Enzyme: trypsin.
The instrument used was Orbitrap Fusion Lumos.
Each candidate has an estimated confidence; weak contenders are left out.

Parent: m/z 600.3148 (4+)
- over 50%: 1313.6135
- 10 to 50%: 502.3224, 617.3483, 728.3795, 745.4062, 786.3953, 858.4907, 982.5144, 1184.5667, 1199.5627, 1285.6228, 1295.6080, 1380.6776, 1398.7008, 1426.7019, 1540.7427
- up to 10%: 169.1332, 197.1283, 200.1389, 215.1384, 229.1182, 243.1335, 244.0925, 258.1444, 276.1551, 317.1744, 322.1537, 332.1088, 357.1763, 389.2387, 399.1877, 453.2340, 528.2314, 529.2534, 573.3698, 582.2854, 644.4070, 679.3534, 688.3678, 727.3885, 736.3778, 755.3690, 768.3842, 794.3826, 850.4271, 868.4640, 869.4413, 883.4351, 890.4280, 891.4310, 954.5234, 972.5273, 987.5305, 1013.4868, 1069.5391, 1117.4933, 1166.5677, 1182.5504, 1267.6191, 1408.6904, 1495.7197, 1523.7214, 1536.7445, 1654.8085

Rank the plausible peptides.
LGDKDKEPVSDEINIQDLLEK [99%]

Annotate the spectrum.
276.16 [y2], 389.24 [y3], 502.32 [y4], 617.35 [y5], 745.41 [y6], 858.49 [y7], 972.53 [y8], 529.25 [b5], 786.40 [b7], 982.51 [b9], 1069.54 [b10], 1184.57 [b11], 1313.61 [b12], 1426.70 [b13], 1540.74 [b14], 727.39 [y6-18], 728.38 [y6-17], 954.52 [y8-18], 1398.70 [y12-18], 768.38 [b7-18], 1166.57 [b11-18], 1295.61 [b12-18], 1408.69 [b13-18], 1523.72 [b14-17], 258.14 [a3], 1285.62 [a12], 169.13 [PV-28 internal], 197.13 [PV internal], 215.14 [EI-28 internal], 229.12 [DL internal], 243.13 [EI internal], 244.09 [QD internal], 332.11 [SDE internal], 357.18 [EIN internal], 399.19 [PVSD internal], 528.23 [PVSDE internal]

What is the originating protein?
Uncharacterized protein (g.30738, A0A1B6GQB2, Cuerna arida), residues 528 to 548.

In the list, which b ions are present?
b5, b7, b9, b10, b11, b12, b13 and b14.